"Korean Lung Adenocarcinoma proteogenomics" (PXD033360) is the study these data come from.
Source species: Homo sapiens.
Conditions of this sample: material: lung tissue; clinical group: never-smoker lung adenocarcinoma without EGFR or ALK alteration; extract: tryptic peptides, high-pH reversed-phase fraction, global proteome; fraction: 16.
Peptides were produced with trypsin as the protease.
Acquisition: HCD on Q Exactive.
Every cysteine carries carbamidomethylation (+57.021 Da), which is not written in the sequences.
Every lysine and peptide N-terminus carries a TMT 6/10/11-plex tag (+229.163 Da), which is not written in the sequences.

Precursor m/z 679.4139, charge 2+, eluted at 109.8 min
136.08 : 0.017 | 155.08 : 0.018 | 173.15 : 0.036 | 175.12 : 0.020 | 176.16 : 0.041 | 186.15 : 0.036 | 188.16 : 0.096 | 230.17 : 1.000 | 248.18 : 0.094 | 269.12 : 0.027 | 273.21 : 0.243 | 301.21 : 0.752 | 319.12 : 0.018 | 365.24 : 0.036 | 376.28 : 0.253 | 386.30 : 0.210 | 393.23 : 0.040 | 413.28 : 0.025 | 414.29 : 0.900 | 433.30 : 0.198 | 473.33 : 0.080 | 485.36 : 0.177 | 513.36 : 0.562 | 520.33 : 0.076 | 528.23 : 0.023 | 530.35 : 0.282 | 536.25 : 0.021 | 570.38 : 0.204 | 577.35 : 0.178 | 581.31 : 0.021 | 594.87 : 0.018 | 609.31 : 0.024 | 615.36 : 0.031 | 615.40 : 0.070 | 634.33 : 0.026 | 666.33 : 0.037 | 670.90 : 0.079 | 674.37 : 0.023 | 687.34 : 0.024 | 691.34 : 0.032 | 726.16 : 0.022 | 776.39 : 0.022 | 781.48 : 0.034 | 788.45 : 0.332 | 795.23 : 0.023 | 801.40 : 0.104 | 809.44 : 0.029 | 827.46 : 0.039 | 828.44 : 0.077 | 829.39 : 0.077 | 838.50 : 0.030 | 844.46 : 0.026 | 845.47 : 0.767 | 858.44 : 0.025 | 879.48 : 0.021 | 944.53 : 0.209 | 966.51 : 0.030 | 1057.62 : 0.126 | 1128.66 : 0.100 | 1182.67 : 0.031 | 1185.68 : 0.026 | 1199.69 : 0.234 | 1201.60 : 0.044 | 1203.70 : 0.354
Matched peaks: {"376.28": "y_1 +K", "433.30": "y_2 +G", "520.33": "y_3 +S", "577.35": "y_4 +G", "788.45": "y_6 +PN", "845.47": "y_7 +G", "944.53": "y_8 +V", "1057.62": "y_9 +L", "301.21": "b_1 +A", "414.29": "b_2 +L", "513.36": "b_3 +V", "570.38": "b_4 +G", "781.48": "b_6 +PN", "838.50": "b_7 +G", "674.37": "y_5-17", "827.46": "y_7-18", "828.44": "y_7-17", "273.21": "a_1", "386.30": "a_2", "485.36": "a_3", "670.90": "prec-17^2", "155.08": "internal GP", "269.12": "internal GPN", "230.17": "intact tag"}
Candidates:
1. ALVGPNGSGK [99%]
Calculated mass: 1356.8131 Da
Error: +0.1 ppm
Cleavages seen: 8 of 9
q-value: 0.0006
Peptide ends: one end was not made by the enzyme